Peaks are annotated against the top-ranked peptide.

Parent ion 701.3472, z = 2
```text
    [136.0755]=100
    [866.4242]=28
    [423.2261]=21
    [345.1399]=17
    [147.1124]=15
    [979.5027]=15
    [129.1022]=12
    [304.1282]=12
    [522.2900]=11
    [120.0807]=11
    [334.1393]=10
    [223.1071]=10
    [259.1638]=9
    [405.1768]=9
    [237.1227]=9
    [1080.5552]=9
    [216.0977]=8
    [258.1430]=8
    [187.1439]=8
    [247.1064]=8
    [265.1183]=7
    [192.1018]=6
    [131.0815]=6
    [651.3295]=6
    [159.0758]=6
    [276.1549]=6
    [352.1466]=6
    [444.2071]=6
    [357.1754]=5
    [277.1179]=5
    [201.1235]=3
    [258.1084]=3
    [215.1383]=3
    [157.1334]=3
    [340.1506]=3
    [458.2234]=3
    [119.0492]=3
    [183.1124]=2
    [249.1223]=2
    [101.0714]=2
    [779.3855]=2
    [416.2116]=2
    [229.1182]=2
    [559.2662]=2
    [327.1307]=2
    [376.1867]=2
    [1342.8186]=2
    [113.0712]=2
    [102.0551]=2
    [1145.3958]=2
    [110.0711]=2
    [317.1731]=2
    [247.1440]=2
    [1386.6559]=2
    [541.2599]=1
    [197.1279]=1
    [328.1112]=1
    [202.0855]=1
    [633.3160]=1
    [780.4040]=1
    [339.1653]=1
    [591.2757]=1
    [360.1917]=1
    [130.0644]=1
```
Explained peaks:
147.11: y1 +K
276.15: y2 +E
423.23: y3 +F
522.29: y4 +V
651.33: y5 +E
779.39: y6 +Q
866.42: y7 +S
979.50: y8 +L
1080.56: y9 +T
159.08: b2 +AS
129.10: y1-18
258.14: y2-18
633.32: y5-18
304.13: b3-18
405.18: b4-18
131.08: a2
183.11: LS-18 internal
187.14: TL-28 internal
197.13: TL-18 internal
201.12: LS internal
215.14: TL internal
216.10: SQ internal
229.12: EV internal
237.12: YT-28 internal
247.11: YT-18 internal
247.14: VF internal
249.12: FE-28 internal
258.11: QE internal
265.12: YT internal
277.12: FE internal
327.13: SQE-18 internal
334.14: SYT-18 internal
339.17: QEV-18 internal
345.14: SQE internal
352.15: SYT internal
357.18: QEV internal
376.19: EVF internal
444.21: SQEV internal
458.22: LSQE internal
101.07: Q immonium
102.06: E immonium
120.08: F immonium
136.08: Y immonium
Proposed peptide: ASYTLSQEVFEK - 99%
Theoretical neutral mass: 1400.6824 Da; Error: -1.8 ppm; Bond coverage: 10 of 11; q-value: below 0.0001; Measured neutral mass: 1400.680 Da; Residues the ladder does not order: A1-S2

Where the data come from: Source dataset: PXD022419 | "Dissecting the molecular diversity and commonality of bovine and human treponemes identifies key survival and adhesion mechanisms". Sample details: material: cell pellet. Proteins were digested with trypsin. The experiment used Q Exactive as its mass spectrometer.